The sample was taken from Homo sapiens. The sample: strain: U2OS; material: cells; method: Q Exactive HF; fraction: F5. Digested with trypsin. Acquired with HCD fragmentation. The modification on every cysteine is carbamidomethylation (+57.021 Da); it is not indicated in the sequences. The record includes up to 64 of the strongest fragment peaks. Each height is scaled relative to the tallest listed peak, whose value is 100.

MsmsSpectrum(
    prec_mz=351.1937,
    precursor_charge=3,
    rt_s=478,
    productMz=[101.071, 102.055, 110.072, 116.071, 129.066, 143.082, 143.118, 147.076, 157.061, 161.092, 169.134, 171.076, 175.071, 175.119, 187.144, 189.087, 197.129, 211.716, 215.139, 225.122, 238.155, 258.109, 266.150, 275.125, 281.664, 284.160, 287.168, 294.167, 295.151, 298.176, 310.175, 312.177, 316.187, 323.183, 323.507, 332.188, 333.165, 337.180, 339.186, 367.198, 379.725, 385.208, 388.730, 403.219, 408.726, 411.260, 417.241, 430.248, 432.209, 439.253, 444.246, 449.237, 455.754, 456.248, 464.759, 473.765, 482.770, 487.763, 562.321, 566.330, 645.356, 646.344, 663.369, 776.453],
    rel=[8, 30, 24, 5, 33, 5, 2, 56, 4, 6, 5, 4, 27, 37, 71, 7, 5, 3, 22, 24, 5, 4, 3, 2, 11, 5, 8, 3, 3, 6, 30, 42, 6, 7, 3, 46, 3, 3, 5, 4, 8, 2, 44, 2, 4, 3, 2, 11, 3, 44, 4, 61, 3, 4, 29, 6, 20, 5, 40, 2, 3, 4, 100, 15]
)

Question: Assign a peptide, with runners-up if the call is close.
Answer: SSTLTLHHR 0.99

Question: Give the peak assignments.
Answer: 110.07 -> imm H | 147.08 -> a2 | 157.06 -> b2-H2O | 161.09 -> internal-ST-CO | 171.08 -> internal-ST-H2O | 175.07 -> b2 | 175.12 -> y1 | 187.14 -> internal-TL-CO | 189.09 -> internal-ST | 197.13 -> internal-TL-H2O | 215.14 -> internal-TL | 225.12 -> y3^2+ | 258.11 -> b3-H2O | 275.13 -> internal-HH | 281.66 -> y4^2+ | 294.17 -> y2-H2O | 295.15 -> y2-NH3 | 298.18 -> internal-TLT-H2O | 312.18 -> y2 | 316.19 -> internal-TLT | 323.18 -> y5-H2O^2+ | 332.19 -> y5^2+ | 379.73 -> y6-H2O^2+ | 388.73 -> y6^2+ | 403.22 -> internal-STLT | 430.25 -> y7-H2O^2+ | 432.21 -> y3-NH3 | 439.25 -> y7^2+ | 449.24 -> y3 | 473.77 -> y8-H2O^2+ | 482.77 -> y8^2+ | 562.32 -> y4 | 645.36 -> y5-H2O | 646.34 -> y5-NH3 | 663.37 -> y5 | 776.45 -> y6

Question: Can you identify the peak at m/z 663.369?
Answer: That's y5 at m/z 663.369, in other words the last 5 residues (TLHHR), charge 1+.